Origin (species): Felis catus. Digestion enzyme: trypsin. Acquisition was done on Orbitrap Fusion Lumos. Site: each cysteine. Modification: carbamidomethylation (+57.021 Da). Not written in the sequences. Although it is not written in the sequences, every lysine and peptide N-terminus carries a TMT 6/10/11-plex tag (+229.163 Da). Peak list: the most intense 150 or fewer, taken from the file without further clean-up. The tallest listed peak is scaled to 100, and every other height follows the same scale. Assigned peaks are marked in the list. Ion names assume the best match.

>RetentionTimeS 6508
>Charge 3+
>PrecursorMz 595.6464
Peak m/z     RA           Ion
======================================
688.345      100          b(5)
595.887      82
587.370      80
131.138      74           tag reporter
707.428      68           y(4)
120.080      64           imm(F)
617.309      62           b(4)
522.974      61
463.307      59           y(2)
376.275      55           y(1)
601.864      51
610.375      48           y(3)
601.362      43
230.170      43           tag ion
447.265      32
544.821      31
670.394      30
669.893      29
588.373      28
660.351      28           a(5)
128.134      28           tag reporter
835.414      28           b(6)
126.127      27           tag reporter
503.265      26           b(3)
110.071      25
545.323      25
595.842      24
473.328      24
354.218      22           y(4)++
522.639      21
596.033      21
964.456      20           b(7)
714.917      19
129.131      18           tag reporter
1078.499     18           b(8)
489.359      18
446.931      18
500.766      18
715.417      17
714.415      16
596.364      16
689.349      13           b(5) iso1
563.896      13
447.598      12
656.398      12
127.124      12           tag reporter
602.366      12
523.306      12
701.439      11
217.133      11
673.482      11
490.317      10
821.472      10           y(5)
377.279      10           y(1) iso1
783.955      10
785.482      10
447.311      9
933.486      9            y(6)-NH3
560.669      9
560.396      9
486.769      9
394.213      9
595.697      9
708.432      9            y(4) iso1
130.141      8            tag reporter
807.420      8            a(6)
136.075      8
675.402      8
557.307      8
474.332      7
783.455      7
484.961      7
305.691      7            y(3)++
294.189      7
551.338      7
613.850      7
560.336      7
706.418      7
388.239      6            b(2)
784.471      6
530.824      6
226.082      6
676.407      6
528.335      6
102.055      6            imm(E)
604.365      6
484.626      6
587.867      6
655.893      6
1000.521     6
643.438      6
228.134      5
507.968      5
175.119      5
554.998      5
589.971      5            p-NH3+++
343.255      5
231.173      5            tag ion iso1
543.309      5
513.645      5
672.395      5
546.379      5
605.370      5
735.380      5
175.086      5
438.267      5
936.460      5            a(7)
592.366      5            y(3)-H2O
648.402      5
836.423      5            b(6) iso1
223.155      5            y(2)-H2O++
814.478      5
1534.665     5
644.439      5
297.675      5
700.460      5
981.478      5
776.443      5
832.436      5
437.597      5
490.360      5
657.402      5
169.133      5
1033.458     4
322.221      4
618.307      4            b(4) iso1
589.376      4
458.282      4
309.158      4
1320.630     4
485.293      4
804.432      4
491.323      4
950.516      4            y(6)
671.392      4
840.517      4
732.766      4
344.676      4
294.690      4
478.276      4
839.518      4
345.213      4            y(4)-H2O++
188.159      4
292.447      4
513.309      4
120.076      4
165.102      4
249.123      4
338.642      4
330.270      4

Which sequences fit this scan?
1. SADNAFENPFSK, 0.99

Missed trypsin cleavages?
No missed cleavages.

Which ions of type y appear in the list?
y1, y2, y3, y4, y5 and y6.

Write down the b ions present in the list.
b2, b3, b4, b5, b6, b7 and b8.

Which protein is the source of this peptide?
PID domain-containing protein (DAB2, A0ABI8A4X8), residues 729 to 740.